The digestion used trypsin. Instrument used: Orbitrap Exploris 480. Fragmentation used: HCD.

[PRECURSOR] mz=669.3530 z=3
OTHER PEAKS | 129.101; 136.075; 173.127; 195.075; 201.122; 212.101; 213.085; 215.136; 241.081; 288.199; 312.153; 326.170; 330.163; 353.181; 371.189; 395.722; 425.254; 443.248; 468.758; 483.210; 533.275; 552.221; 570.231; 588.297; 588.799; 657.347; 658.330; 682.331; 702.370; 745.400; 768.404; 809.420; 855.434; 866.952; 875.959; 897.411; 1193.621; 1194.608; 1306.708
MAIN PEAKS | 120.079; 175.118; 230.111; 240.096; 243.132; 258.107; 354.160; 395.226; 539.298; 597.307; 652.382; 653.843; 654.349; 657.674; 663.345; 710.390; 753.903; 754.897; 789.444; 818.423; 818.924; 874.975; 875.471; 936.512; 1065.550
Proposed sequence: QELESLLQEFHINHIR (secure)
Formula: C89H140N26O27
Error: -0.5 ppm
Intensity explained: 83%
Precursor neutral mass: 2005.037 Da
Labelled peaks: 120.08 (immonium F) | 173.13 (int SL-CO) | 175.12 (y1) | 201.12 (int SL) | 215.14 (int EL-CO) | 230.11 (a2) | 240.10 (b2-H2O) | 241.08 (b2-NH3) | 243.13 (int EL) | 258.11 (b2) | 288.20 (y2) | 312.15 (int LES-H2O) | 330.16 (int LES) | 353.18 (b3-H2O) | 354.16 (b3-NH3) | 371.19 (b3) | 395.23 (y6(2+)) | 425.25 (y3) | 443.25 (int LESL) | 468.76 (y7(2+)) | 483.21 (b4-NH3) | 533.28 (y8(2+)) | 539.30 (y4) | 570.23 (b5-NH3) | 588.30 (y9-H2O(2+)) | 588.80 (y9-NH3(2+)) | 597.31 (y9(2+)) | 652.38 (y5) | 653.84 (y10(2+)) | 654.35 (y10(2+) 13C) | 663.35 (precursor-H2O(3+)) | 682.33 (b6-H2O) | 710.39 (y11(2+)) | 745.40 (y12-NH3(2+)) | 753.90 (y12(2+)) | 789.44 (y6) | 809.42 (y13-H2O(2+)) | 818.42 (y13(2+)) | 818.92 (y13(2+) 13C) | 874.98 (y14(2+)) | 875.47 (y14(2+) 13C) | 936.51 (y7) | 1065.55 (y8) | 1193.62 (y9) | 1306.71 (y10)